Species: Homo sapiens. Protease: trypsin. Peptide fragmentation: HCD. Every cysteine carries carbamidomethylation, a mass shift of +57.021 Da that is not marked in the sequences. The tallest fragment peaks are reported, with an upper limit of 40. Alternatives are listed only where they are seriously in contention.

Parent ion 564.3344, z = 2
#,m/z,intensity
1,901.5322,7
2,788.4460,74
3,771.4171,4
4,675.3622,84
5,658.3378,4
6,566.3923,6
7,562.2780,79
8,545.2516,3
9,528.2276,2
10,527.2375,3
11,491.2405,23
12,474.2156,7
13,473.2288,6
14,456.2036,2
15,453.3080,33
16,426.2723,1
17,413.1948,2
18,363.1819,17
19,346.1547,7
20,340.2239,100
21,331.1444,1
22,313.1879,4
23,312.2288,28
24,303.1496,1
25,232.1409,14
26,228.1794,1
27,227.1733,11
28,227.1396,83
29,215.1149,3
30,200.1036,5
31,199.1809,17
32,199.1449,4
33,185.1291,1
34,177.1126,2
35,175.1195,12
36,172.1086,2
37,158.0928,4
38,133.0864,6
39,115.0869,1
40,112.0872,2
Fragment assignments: b3 at 340.2239; y6 at 675.3622; b2 at 227.1396; y5 at 562.2780; y7 at 788.4460; b4 at 453.3080; a3 at 312.2288; y4 at 491.2405; y3 at 363.1819; y2 at 232.1409; y1 at 175.1195; y4-17 at 474.2156; y3-17 at 346.1547; y8 at 901.5322; y4-18 at 473.2288; b5 at 566.3923; internal AQ at 200.1036; a2 at 199.1449; internal LAQ at 313.1879; y1-17 at 158.0928; y6-17 at 658.3378; y7-17 at 771.4171; y2-17 at 215.1149; y5-17 at 545.2516; internal AQ-28 at 172.1086; imm R-17 at 112.0872; internal LA at 185.1291; internal AQM at 331.1444; internal LLAQ at 426.2723
Call: [Acetyl]-ALILLAQMGR
Posterior probability: 0.99
Elemental formula: C50H90N14O13S; Error: +0.9 ppm; Cleavages seen: 8 of 9; Observed mass: 1126.654 Da; Order not shown by the fragments: A1-L2